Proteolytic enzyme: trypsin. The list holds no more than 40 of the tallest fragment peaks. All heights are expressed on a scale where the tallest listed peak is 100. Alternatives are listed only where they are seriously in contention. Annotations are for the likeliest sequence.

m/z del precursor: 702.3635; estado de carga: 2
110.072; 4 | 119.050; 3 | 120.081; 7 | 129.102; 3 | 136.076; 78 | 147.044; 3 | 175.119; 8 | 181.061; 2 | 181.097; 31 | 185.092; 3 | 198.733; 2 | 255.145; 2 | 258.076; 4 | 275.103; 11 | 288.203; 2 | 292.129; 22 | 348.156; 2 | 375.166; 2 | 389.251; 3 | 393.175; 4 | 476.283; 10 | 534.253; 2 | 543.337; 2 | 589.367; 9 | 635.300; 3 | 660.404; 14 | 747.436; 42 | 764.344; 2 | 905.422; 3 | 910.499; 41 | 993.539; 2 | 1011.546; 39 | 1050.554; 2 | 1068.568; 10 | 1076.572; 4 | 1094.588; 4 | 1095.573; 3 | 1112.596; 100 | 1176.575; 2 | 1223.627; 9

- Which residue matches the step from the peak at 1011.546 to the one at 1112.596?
  The residue mass of threonine (T) is 101.048, which matches the gap of 101.050.

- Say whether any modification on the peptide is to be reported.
  No reportable modification.

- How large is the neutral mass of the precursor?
  It comes to 1402.712 Da, via (m/z − 1.00728) × 2.

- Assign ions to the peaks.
  y1+: 175.119
y2+: 288.203
y3+: 389.251
y4+: 476.283
y5+: 589.367
y6+: 660.404
y7+: 747.436
y8+: 910.499
y9+: 1011.546
y10+: 1112.596
b2+: 292.129
b3+: 393.175
y9-H2O+: 993.539
y10-H2O+: 1094.588
y10-NH3+: 1095.573
y11-NH3+: 1223.627
b2-NH3+: 275.103
b3-H2O+: 375.166
imm Y: 136.076

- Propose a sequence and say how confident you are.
  #1 YQTTYSALSTLR: very high

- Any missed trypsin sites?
  None were missed.